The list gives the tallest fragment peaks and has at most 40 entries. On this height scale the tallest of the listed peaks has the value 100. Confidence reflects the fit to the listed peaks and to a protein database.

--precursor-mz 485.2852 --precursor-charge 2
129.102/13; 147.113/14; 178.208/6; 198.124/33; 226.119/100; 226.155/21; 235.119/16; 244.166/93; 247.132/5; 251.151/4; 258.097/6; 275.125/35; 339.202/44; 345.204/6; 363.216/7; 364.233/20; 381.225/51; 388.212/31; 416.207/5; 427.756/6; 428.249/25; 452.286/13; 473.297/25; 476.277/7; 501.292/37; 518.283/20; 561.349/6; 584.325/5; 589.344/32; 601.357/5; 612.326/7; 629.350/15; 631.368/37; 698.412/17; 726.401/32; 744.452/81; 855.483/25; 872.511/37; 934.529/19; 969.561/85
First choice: PQIIHHPK [secure]
Elemental formula: C45H72N14O10
Precursor mass error: +0.3 ppm
Share of listed intensity explained: 90%
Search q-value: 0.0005
Measured neutral mass: 968.556 Da
Stretches of unproven order: none
Fragment assignments: 226.119 -> b_2, 244.166 -> y_2, 969.561 -> p, 744.452 -> y_6, 381.225 -> y_3, 339.202 -> b_3, 872.511 -> y_7, 631.368 -> y_5, 501.292 -> IIHH internal, 275.125 -> HH internal, 198.124 -> a_2, 726.401 -> b_6, 589.344 -> b_5, 388.212 -> IHH internal, 428.249 -> y_7-NH3^2, 855.483 -> y_7-NH3, 226.155 -> y_2-H2O, 364.233 -> IIH internal, 518.283 -> y_4, 698.412 -> a_6, 235.119 -> HP internal, 147.113 -> y_1, 129.102 -> y_1-H2O, 452.286 -> b_4, 476.277 -> p-H2O^2, 363.216 -> y_3-H2O, 561.349 -> a_5, 247.132 -> HH-CO internal, 251.151 -> IH internal

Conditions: Species listed for the study: Spodoptera frugiperda and Trichoplusia ni. Recorded for this sample: strain: High Five; material: cells; extract: tryptic peptides, high pH reversed-phase prefractionated; method: MaxQuant Andromeda peak list, HCD FTMS. Peptides were generated by digestion with trypsin. Processing: isotope clusters collapsed and converted to charge 1; other peaks left as measured.